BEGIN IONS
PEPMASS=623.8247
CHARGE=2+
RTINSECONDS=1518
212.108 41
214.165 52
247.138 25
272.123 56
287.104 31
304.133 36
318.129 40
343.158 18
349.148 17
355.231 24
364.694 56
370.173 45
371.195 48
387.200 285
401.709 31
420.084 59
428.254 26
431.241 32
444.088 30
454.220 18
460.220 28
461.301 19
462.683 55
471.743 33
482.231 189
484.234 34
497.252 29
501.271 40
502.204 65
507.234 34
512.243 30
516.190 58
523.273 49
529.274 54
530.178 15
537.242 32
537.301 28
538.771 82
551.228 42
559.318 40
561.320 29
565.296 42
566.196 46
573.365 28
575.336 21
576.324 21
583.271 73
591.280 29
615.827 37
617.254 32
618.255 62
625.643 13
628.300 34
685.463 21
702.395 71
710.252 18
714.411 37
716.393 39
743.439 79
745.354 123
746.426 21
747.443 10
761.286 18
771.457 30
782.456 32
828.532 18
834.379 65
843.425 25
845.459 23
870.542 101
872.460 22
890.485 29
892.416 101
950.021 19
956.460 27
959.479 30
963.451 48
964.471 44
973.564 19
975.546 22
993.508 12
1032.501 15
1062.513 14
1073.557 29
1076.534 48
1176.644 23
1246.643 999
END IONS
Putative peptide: GIIAFKDDPDR
Chance of being right: 0.99
PTMs: none; Theoretical neutral mass: 1245.6354 Da; Cleavages seen: 6 of 10; Source protein: Cobalamin synthesis protein/P47K family protein (BruAb2_0247, Q579K0); Taxon: Brucella abortus
Peak assignments: 387.20 = y3; 617.25 = y5; 745.35 = y6; 892.42 = y7; 963.45 = y8; 482.23 = y8++; 1076.53 = y9; 538.77 = y9++; 355.23 = b4; 370.17 = y3-NH3; 843.43 = b8-NH3; 1246.64 = parent

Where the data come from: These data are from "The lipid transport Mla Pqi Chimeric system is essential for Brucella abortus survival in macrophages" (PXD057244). Sample from Brucella abortus. Proteins were subjected to digestion with trypsin. Acquisition instrument: timsTOF Pro.